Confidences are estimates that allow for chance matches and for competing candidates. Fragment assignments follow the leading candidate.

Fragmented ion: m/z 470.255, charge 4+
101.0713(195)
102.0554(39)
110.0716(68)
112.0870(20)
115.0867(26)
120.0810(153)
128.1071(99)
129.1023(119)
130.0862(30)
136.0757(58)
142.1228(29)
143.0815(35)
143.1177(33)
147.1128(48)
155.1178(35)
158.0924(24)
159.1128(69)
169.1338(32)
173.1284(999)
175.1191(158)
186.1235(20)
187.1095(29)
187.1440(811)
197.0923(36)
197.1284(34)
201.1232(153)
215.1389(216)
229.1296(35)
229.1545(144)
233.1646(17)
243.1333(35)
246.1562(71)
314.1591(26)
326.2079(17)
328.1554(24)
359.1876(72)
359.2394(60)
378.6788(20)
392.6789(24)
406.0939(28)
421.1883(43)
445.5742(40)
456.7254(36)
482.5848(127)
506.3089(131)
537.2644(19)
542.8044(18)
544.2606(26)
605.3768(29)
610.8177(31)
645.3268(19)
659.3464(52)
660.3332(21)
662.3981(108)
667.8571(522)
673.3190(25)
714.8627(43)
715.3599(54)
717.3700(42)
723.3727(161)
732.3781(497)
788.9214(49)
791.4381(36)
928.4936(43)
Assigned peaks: a2 at 173.1284, internal-TI-28 at 187.1440, y11(2+) at 667.8571, y12(2+) at 732.3781, internal-TI at 215.1389, y12-18(2+) at 723.3727, y1 at 175.1191, F immonium at 120.0810, b2 at 201.1232, y4 at 506.3089, y6 at 662.3981, y2 at 246.1562, H immonium at 110.0716, y3 at 359.2394, y11-17(2+) at 659.3464, y13(2+) at 788.9214, y8 at 928.4936, y11(3+) at 445.5742, E immonium at 102.0554, y7 at 791.4381, internal-IE at 243.1333, y2-17 at 229.1296, internal-TI-18 at 197.1284, y10-17(2+) at 610.8177, y5 at 605.3768, internal-PH(ox)RHE at 673.3190, y1-17 at 158.0924, R-17 immonium at 112.0870, y9(2+) at 542.8044
Interpretation: TVTIEPH(ox)RHEGVFIAR (0.50) / TVTIEP(ox)HRHEGVFIAR (0.20) / another sequence or form (0.30)
Too few site-determining ions to place the modification firmly.

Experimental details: The sample was prepared from Drosophila melanogaster. Protease used: trypsin. MS/MS on Q Exactive, fragmentation by HCD.